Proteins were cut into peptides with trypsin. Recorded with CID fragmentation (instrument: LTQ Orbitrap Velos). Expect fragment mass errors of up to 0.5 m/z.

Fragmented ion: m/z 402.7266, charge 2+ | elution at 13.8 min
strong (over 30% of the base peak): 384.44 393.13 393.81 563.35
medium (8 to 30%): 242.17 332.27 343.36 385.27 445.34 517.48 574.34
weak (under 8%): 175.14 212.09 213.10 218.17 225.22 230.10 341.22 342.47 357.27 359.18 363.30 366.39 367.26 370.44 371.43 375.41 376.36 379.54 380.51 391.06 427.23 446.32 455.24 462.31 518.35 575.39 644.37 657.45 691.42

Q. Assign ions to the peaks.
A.
* 393.81 = prec-H2O++
* 563.35 = y5
* 242.17 = b2
* 343.36 = b3
* 445.34 = y4-NH3
* 657.45 = b6
* 462.31 = y4
* 225.22 = b2-NH3
* 446.32 = y4-NH3 isotope
* 363.30 = y3
* 691.42 = y6

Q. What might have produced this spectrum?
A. IQTVSKE
Chance of being right: 0.98
Runners-up: none

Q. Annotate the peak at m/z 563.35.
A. The ion y5 accounts for m/z 563.35: the last 5 residues (TVSKE), charge 1+.

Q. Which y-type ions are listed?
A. y3, y4, y5 and y6.